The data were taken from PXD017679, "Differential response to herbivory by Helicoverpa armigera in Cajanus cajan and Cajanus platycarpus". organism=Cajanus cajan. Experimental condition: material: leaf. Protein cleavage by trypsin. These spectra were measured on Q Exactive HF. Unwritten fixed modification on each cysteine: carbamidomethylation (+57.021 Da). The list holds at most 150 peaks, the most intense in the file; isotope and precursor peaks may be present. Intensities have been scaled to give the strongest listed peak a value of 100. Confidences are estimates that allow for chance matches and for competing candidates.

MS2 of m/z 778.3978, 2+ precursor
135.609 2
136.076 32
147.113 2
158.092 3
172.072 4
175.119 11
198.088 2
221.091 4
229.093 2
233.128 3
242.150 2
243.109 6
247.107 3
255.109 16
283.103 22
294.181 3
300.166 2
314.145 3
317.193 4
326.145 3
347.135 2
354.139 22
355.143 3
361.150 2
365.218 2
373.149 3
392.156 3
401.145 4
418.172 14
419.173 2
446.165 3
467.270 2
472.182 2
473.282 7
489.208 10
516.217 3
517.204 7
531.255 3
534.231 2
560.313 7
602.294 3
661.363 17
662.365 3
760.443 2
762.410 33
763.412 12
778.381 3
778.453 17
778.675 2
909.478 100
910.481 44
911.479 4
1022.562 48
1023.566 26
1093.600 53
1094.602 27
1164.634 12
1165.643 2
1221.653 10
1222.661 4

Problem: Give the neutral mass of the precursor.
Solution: 1554.781 Da, obtained as 2 × (m/z − 1.00728).

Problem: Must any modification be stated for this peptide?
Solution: None to report.

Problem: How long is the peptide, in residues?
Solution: The peptide is 16 residues long.

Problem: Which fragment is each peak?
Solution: 136.076 = Imm-Y, 158.092 = y1-17, 172.072 = internal-GN, 175.119 = y1, 221.091 = b2, 229.093 = internal-GNG, 242.150 = internal-VAA, 243.109 = internal-NGA, 300.166 = y3-17, 314.145 = internal-NGAA, 317.193 = y3, 392.156 = b4, 446.165 = b5-17, 473.282 = y5, 516.217 = b6-18, 517.204 = b6-17, 534.231 = b6, 560.313 = y6, 661.363 = y7, 662.365 = y7 13C, 762.410 = y8, 763.412 = y8 13C, 909.478 = y9, 910.481 = y9 13C, 911.479 = y9 13C2, 1022.562 = y10, 1023.566 = y10 13C, 1093.600 = y11, 1094.602 = y11 13C, 1164.634 = y12, 1165.643 = y12 13C, 1221.653 = y13, 1222.661 = y13 13C

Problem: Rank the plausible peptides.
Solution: YGNGAAIFTTSGVAAR (prob. 99%)

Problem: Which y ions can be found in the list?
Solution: y1, y3, y5, y6, y7, y8, y9, y10, y11, y12 and y13.

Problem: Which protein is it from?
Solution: methylmalonate-semialdehyde dehydrogenase (CoA acylating) (KK1_023634, A0A151T2I2), residues 480 to 495.

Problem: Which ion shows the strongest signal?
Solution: It is y9 at m/z 909.478: the last 9 residues (FTTSGVAAR), charge 1+.